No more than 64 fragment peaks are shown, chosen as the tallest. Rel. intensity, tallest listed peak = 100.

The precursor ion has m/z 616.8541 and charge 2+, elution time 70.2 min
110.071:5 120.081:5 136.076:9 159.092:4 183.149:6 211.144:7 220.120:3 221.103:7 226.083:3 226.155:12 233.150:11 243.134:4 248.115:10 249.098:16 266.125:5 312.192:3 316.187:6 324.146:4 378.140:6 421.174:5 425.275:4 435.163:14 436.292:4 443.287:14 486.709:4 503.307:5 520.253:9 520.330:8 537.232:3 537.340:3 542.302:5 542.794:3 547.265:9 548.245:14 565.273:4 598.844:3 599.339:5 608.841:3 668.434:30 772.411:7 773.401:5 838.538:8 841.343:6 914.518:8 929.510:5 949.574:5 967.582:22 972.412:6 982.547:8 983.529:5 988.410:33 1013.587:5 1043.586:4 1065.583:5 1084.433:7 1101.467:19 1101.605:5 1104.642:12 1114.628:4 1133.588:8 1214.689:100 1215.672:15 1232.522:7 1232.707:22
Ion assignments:
mz,ion
233.150,y2 +TL
443.287,y4 +PL
668.434,y6 +PK
838.538,y8 +GL
967.582,y9 +E
1104.642,y10 +H
266.125,b2 +QH
565.273,b5 +EGL
1101.605,b10
425.275,y4-H2O
949.574,y9-H2O
248.115,b2-H2O
249.098,b2-NH3
378.140,b3-NH3
435.163,b4-NH3
547.265,b5-H2O
548.245,b5-NH3
772.411,b7-H2O
773.401,b7-NH3
982.547,b9-H2O
983.529,b9-NH3
542.302,b10-H2O^2+
542.794,b10-NH3^2+
1232.707,precursor
312.192,int(PLT)
436.292,int(LPKP)
537.340,int(PKPLT)
110.071,immonium H
Assignment: QHEGLPKPLTL
Estimated probability: 0.99
Alternative assignments: nothing close
Monoisotopic mass: 1231.6925 Da
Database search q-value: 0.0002
Observed mass: 1231.694 Da
Order not fixed by the main ion series: G4-L5, P6-K7, P8-L9

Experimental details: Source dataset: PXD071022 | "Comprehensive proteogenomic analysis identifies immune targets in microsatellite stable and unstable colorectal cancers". Derived from Homo sapiens. These peptides were analyzed without prior protease digestion. Instrument = Orbitrap Ascend.